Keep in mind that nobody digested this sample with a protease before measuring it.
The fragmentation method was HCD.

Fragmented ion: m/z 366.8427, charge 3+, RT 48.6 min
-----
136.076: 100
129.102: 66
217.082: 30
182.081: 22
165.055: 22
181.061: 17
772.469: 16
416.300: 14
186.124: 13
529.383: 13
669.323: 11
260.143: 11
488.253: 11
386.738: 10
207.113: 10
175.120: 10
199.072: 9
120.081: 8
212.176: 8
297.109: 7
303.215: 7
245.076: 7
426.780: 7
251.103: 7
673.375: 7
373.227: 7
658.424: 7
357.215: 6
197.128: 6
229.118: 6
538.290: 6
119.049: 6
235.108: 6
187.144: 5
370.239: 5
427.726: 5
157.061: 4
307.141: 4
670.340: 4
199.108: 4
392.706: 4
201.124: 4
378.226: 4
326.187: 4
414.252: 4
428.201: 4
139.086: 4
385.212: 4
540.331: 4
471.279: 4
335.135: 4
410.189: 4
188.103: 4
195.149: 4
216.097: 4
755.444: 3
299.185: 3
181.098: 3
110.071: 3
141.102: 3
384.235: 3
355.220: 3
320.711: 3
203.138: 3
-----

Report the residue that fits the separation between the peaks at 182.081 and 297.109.
The separation is 115.028, consistent with aspartate (D) at residue mass 115.027.

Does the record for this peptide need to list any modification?
None to report.

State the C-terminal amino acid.
Y, that is, tyrosine.

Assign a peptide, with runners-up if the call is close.
DEGKMKLDY (confidence 99%)

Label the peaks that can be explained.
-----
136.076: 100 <immonium Y>
129.102: 66 <n/a>
217.082: 30 <a2>
182.081: 22 <y1>
165.055: 22 <n/a>
181.061: 17 <n/a>
772.469: 16 <n/a>
416.300: 14 <n/a>
186.124: 13 <n/a>
529.383: 13 <n/a>
669.323: 11 <y5>
260.143: 11 <n/a>
488.253: 11 <internal MKLD>
386.738: 10 <n/a>
207.113: 10 <n/a>
175.120: 10 <n/a>
199.072: 9 <n/a>
120.081: 8 <n/a>
212.176: 8 <n/a>
297.109: 7 <y2>
303.215: 7 <n/a>
245.076: 7 <b2>
426.780: 7 <n/a>
251.103: 7 <n/a>
673.375: 7 <n/a>
373.227: 7 <internal MKL>
658.424: 7 <n/a>
357.215: 6 <internal KLD>
197.128: 6 <n/a>
229.118: 6 <n/a>
538.290: 6 <y4>
119.049: 6 <n/a>
235.108: 6 <n/a>
187.144: 5 <n/a>
370.239: 5 <n/a>
427.726: 5 <y7++>
157.061: 4 <n/a>
307.141: 4 <n/a>
670.340: 4 <n/a>
199.108: 4 <n/a>
392.706: 4 <b7-H2O++>
201.124: 4 <n/a>
378.226: 4 <n/a>
326.187: 4 <n/a>
414.252: 4 <n/a>
428.201: 4 <n/a>
139.086: 4 <n/a>
385.212: 4 <n/a>
540.331: 4 <n/a>
471.279: 4 <n/a>
335.135: 4 <n/a>
410.189: 4 <y3>
188.103: 4 <n/a>
195.149: 4 <n/a>
216.097: 4 <n/a>
755.444: 3 <n/a>
299.185: 3 <n/a>
181.098: 3 <n/a>
110.071: 3 <n/a>
141.102: 3 <n/a>
384.235: 3 <n/a>
355.220: 3 <n/a>
320.711: 3 <n/a>
203.138: 3 <n/a>
-----
Probable second peptide in the scan: NTINEIIKR [z=3] - 175.12 is y1; 216.10 is b2; 303.22 is y2; 416.30 is y3; 529.38 is y4; 658.42 is y5; 772.47 is y6